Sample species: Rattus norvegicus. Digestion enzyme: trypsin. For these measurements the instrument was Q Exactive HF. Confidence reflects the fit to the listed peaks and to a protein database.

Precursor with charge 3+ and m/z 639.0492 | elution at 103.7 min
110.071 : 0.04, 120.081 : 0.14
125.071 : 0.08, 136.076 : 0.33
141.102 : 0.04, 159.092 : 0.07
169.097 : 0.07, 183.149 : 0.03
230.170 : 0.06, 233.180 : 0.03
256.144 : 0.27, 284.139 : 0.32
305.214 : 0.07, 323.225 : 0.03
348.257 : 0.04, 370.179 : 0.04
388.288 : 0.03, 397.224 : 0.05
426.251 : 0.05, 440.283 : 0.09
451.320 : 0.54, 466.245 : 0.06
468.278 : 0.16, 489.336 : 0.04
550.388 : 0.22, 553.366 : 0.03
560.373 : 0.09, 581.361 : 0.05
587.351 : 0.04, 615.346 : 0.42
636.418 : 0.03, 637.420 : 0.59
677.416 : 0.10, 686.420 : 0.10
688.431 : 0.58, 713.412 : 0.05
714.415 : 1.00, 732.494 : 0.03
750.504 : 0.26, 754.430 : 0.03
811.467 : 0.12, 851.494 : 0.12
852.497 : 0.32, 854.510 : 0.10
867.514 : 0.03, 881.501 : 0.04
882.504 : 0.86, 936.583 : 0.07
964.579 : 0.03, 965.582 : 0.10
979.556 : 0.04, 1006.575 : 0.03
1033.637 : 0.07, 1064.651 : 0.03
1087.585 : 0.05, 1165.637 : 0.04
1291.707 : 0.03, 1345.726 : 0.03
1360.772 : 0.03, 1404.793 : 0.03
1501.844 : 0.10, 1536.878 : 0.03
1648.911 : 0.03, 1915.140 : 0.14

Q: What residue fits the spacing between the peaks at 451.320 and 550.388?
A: They sit 99.068 apart, and that matches valine (V) (residue mass 99.068).

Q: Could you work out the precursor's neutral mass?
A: By the relation M = (m/z − 1.00728) × 3, M is 1914.126 Da.

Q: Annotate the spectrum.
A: 451.320 y_1+, 550.388 y_2+, 637.420 y_3+, 750.504 y_4+, 936.583 y_5+, 1033.637 y_6+, 468.278 b_1+, 615.346 b_2+, 714.415 b_3+, 811.467 b_4+, 882.504 b_5+, 979.556 b_6+, 1165.637 b_7+, 732.494 y_4-H2O+, 440.283 a_1+, 587.351 a_2+, 686.420 a_3+, 854.510 a_5+, 1915.140 prec+, 141.102 int(PA-CO), 169.097 int(PA), 256.144 int(PW-CO), 284.139 int(PW), 397.224 int(PWL), 120.081 imm(F), 136.076 imm(Y), 159.092 imm(W), 305.214 cleaved tag

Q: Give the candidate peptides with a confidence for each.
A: [TMTpro]-YFVPAPWLSVK[TMTpro]
Match probability: 99%